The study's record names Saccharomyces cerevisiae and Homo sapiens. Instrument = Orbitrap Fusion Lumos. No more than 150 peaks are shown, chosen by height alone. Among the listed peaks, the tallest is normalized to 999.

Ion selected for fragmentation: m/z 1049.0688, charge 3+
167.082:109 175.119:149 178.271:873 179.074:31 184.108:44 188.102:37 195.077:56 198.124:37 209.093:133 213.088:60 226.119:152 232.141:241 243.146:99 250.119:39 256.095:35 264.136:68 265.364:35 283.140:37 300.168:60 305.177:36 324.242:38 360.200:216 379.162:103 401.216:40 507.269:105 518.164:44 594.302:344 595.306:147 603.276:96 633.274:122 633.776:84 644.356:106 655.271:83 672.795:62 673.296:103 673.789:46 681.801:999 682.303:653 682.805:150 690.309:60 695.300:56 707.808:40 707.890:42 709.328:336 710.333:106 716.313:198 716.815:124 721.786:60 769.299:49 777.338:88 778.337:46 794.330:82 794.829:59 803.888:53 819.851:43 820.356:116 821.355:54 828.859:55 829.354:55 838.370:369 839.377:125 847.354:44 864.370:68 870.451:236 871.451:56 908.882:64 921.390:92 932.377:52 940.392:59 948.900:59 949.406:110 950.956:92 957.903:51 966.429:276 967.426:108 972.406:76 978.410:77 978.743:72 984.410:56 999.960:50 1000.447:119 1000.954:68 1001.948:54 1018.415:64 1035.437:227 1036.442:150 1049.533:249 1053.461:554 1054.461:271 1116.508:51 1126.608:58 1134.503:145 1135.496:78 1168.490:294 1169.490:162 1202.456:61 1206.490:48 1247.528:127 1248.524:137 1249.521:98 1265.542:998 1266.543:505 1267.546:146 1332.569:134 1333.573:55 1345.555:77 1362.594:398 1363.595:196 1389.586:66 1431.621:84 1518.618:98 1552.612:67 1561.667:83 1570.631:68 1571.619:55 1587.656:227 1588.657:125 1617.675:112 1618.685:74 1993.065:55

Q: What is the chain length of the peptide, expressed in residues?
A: 29 residues in total.

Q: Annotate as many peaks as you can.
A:
y1 +R 175.119
y2 +G 232.141
y3 +Q 360.200
y4 +F 507.269
y5 +S 594.302
y6 +D 709.328
y7 +E 838.370
y8 +Q 966.429
y9 +S 1053.461
y10 +D 1168.490
y11 +P 1265.542
y11(2+) 633.274
y12 +P 1362.594
y12(2+) 681.801
b2 +NK 243.146
b3 +G 300.168
b4 +T 401.216
b6 +SD 603.276
b7 +S 690.309
b8 +S 777.338
b9 +S 864.370
b10 +G 921.390
b11 +N 1035.437
b12 +V 1134.503
y7-18 820.356
y8-17 949.406
y11-18 1247.528
y11-17 1248.524
y12-18(2+) 672.795
y13-98 1431.621
y13-98(2+) 716.313
y15-98 1617.675
b2-17 226.119
b3-17 283.140
b11-17 1018.415
b14-98 1332.569
b15-98 1389.586
b15-98(2+) 695.300
internal PD 213.088
y5 13C 595.306
y11(2+) 13C 633.776
y12(2+) 13C 682.303
y12(2+) 13C2 682.805
y6 13C 710.333
y13-98(2+) 13C 716.815
b8 13C 778.337
y7-18 13C 821.355
y7 13C 839.377
y8 13C 967.426
b11 13C 1036.442
y9 13C 1054.461
b12 13C 1135.496
y10 13C 1169.490
y11-17 13C 1249.521
y11 13C 1266.543
y11 13C2 1267.546
b14-98 13C 1333.573
y12 13C 1363.595
y15-98 13C 1618.685

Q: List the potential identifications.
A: NKGTSDSSSGNVS[Phospho]EGES[Phospho]PPDSQEDSFQGR
Estimated probability: 0.99
Competing matches: none found

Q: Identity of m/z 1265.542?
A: The peak at m/z 1265.542 is assigned to y11, which represents the last 11 residues (PDSQEDSFQGR), charge 1+.